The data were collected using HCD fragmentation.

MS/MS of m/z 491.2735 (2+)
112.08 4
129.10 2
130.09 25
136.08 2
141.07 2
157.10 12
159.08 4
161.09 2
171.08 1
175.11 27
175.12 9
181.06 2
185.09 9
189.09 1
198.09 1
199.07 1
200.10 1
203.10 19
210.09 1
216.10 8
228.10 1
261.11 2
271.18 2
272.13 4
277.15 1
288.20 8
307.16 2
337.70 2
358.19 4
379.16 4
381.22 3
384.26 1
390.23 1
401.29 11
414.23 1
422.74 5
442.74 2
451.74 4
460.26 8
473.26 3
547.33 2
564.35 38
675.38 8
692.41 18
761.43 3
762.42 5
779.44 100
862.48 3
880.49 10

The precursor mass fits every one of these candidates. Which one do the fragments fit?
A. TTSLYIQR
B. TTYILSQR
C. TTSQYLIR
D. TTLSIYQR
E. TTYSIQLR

C, TTSQYLIR. b and y ions that find a matching peak: 6 for A, 5 for B, 9 for C, 5 for D and 6 for E.

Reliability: confident
Peak annotations:
175.12	y1
288.20	y2
401.29	y3
564.35	y4
692.41	y5
779.44	y6
390.23	y6++
880.49	y7
203.10	b2
271.18	y2-NH3
384.26	y3-NH3
547.33	y4-NH3
675.38	y5-NH3
761.43	y6-H2O
762.42	y6-NH3
381.22	y6-H2O++
862.48	y7-H2O
185.09	b2-H2O
272.13	b3-H2O
175.11	a2
161.09	internal-TS-CO
171.08	internal-TS-H2O
189.09	internal-TS
198.09	internal-SQ-H2O
216.10	internal-SQ
277.15	internal-YL
379.16	internal-SQY
136.08	imm(Y)